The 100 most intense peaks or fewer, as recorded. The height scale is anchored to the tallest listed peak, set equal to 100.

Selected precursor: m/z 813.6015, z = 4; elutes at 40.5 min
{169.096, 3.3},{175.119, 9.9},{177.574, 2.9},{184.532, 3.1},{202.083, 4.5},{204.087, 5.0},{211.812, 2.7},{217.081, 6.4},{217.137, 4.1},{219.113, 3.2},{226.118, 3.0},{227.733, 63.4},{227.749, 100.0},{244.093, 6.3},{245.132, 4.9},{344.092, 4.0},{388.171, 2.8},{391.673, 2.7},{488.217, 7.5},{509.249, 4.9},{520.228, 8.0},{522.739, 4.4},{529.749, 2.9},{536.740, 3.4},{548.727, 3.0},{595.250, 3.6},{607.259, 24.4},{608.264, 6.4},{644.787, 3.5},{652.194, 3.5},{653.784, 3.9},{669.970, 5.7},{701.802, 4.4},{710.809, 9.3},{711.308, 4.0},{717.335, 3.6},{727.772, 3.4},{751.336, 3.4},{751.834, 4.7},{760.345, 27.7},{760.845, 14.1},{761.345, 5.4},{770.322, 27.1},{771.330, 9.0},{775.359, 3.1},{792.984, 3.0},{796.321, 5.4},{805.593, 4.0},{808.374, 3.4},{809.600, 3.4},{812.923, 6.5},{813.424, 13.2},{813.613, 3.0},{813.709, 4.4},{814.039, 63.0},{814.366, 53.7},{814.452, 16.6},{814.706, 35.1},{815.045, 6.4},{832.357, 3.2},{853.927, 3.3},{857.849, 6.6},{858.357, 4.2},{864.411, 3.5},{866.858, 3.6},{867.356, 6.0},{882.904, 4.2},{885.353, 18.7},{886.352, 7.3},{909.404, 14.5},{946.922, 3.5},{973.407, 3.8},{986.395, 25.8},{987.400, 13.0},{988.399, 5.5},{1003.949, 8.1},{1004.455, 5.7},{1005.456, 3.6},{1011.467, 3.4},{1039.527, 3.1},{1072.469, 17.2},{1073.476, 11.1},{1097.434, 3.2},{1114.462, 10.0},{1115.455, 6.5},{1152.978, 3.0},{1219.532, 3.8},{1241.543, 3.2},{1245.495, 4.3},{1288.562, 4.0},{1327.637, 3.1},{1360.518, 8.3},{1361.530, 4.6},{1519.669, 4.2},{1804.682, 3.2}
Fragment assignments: y1 (175.119), y4 (520.228), y5 (607.259), y6 (770.322), y7 (885.353), y8 (986.395), y9 (1114.462), y10 (1245.495), y11 (1360.518), y14++ (866.858), y16++ (973.407), b5 (509.249), b8 (796.321), b9 (909.404), b10 (1072.469), b10++ (536.740), b11 (1219.532), b12++ (653.784), b13++ (710.809), b14 (1519.669), b14++ (760.345), b18++ (1003.949), b22++ (1241.543), y9-NH3 (1097.434), y9-H2O++ (548.727), y14-H2O++ (857.849), b2-H2O (169.096), b12-H2O (1288.562), b12-H2O++ (644.787), b13-H2O++ (701.802), b14-H2O++ (751.336), b14-NH3++ (751.834), internal-SN (202.083), internal-TD (217.081), internal-ML-CO (217.137), internal-QD (244.093), internal-ML (245.132), internal-MLQD (488.217), y5 isotope (608.264), b13++ isotope (711.308), b14++ isotope (760.845), b14++ 2nd isotope (761.345), y6 isotope (771.330), y14-H2O++ isotope (858.357), y14++ isotope (867.356), y7 isotope (886.352), y8 isotope (987.400), y8 2nd isotope (988.399), b18++ isotope (1004.455), b10 isotope (1073.476), y11 isotope (1361.530)
Interpretation: VSQGHN(deam)GDLYFSNVMLQDMQTDYSC(cam)NAR - 95%
Elemental formula: C135H203N39O49S3
Calculated monoisotopic mass: 3250.3754 Da
Precursor error: +0.5 ppm
Explained intensity: 46%
Cleavages seen: 17 of 27
Measured neutral mass: 3250.377 Da
Order not shown by the fragments: V1-H5, N6-D8, M15-Q17, C25-A27

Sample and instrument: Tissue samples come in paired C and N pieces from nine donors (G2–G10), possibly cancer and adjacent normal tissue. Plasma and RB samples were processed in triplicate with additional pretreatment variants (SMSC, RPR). The protease used was trypsin. Tandem mass spectra were obtained by HCD.